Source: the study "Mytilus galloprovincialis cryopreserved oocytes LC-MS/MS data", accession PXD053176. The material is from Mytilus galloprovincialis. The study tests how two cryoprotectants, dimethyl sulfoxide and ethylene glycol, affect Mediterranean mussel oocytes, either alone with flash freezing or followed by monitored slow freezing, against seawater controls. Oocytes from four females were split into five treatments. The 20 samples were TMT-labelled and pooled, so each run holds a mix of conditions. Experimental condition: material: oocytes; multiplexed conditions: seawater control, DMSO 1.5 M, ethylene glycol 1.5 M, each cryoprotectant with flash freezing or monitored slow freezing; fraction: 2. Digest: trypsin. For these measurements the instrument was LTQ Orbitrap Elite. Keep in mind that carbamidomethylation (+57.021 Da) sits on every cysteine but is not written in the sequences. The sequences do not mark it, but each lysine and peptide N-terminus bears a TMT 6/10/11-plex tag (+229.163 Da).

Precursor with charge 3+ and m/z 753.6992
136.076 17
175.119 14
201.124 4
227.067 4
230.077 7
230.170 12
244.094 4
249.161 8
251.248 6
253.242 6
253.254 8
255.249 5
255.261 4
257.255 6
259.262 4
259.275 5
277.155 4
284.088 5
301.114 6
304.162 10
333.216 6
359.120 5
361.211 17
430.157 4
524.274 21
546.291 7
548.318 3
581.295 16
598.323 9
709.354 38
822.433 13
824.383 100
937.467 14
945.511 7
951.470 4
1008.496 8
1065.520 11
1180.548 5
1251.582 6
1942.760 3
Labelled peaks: 136.076 is Imm-Y, 175.119 is y1, 230.077 is DN internal, 230.170 is whole tag, 244.094 is QD internal, 249.161 is IY-CO internal, 277.155 is IY internal, 301.114 is GQD internal, 304.162 is y2, 333.216 is a1, 359.120 is DNE internal, 361.211 is b1, 430.157 is ADNE internal, 524.274 is b2, 546.291 is y4, 581.295 is b3, 709.354 is b4, 822.433 is y6, 824.383 is b5, 937.467 is b6, 951.470 is y7, 1008.496 is b7, 1065.520 is y8, 1180.548 is y9, 1251.582 is y10
Sequence: MYGQDLAADNEIYLEER
Est. probability: 99%
Other contenders: none
Mods: only the fixed ones
Share of listed intensity explained: 82%
Bond coverage: 14 of 16
Neutral mass: 2258.076 Da
Residues the ladder does not order: I12-Y13, L14-E15